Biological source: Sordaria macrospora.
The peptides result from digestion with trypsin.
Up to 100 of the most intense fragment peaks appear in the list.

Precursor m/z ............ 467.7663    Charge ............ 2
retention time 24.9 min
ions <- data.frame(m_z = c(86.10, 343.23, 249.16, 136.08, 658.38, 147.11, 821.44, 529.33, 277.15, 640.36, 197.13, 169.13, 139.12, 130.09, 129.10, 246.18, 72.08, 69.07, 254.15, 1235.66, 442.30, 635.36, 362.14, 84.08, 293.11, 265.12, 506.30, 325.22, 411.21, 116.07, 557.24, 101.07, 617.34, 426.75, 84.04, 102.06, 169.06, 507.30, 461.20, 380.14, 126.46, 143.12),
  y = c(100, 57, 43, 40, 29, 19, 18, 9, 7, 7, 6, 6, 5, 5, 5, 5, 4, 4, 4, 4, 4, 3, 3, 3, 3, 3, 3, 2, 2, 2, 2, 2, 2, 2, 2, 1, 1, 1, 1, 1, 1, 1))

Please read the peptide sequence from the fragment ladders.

The precursor at m/z 467.7663, charge 2+, has a neutral mass of 933.518 Da.

y ions read from the C-terminal end; the starting point is water plus a proton (19.018):
y1 147.11: +128.09 = K
y2 246.18: +99.07 = V
y3 343.23: +97.05 = P
y4 442.30: +99.07 = V
y5 529.33: +87.03 = S
y6 658.38: +129.05 = E
y7 821.44: +163.06 = Y
Beyond the last y ion, up to the whole peptide (MH+): 113.09 = L/I

Matched peptide: IYESVPVK. Calculated mass: 933.517 Da. These steps cannot tell L from I.

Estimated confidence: 99%
Peak assignments: 72.08 V immonium; 84.04 E-H2O immonium; 84.08 K-NH3 immonium; 86.10 L/I immonium; 102.06 E immonium; 129.10 y1-H2O; 130.09 y1-NH3; 136.08 Y immonium; 147.11 y1; 169.13 int VP-CO; 197.13 int VP; 246.18 y2; 249.16 a2; 265.12 int YE-CO; 277.15 b2; 293.11 int YE; 325.22 y3-H2O; 343.23 y3; 362.14 int YES-H2O; 380.14 int YES; 442.30 y4; 529.33 y5; 640.36 y6-H2O; 658.38 y6; 821.44 y7